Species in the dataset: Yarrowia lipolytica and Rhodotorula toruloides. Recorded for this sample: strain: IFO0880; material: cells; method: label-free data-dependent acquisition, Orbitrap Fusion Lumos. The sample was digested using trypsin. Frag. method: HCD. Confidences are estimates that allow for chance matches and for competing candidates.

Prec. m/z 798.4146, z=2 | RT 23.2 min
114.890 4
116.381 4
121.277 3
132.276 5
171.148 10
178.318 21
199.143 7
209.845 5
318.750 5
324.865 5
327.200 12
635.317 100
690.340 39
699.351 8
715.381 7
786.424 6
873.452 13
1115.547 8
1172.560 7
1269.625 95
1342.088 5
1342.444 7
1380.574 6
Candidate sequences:
#1 VVQPGGGGASAGQAQGVR, 0.90
PTMs: none; Precursor mass error: -1.8 ppm; Matched intensity: 81%; Bonds covered: 7 of 17; Protein: Restriction endonuclease type II-like protein (FGENESH: predicted gene_2.82, A0A0K3C8T5); Protein positions: 74-91; Organism: Rhodotorula toruloides; Neutral mass: 1594.815 Da; Order taken from the database: G6-A9, G12-R18
Explained peaks: {"715.381": "y7", "786.424": "y8", "873.452": "y9", "1115.547": "y13", "1172.560": "y14", "1269.625": "y15", "635.317": "y15(2+)", "699.351": "y16(2+)", "199.143": "b2", "327.200": "b3", "690.340": "y16-H2O(2+)", "171.148": "a2"}